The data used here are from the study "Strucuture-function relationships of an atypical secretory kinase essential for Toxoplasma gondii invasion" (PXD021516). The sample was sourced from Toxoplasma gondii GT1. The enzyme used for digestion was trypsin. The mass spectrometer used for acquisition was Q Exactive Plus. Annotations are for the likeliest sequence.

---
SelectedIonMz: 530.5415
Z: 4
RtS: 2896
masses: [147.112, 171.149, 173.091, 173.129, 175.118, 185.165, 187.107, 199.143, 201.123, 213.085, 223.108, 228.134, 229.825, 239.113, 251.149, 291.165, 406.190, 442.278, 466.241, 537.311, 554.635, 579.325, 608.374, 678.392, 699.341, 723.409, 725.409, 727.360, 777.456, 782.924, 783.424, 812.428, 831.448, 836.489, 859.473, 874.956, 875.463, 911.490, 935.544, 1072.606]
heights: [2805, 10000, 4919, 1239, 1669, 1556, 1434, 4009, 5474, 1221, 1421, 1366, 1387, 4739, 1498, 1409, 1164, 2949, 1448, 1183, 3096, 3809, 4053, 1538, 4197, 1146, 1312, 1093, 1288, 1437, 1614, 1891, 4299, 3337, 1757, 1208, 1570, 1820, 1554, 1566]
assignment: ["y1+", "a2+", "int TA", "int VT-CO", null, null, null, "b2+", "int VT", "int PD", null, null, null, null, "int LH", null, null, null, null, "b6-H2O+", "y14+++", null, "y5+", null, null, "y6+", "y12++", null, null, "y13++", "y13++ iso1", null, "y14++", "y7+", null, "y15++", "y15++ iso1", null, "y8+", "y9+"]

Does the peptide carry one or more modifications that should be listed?
No.

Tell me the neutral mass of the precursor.
In daltons, 2118.137, from (m/z − 1.00728) × 4.

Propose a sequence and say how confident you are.
VVTASPDTYLHVIDYGLKK
Probability: 99%

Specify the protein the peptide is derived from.
Formate/nitrite transporter protein (TGGT1_209800, A0A125YSC6), residues 2 to 20.

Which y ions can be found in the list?
y1, y5, y6, y7, y8, y9, y12, y13, y14 and y15.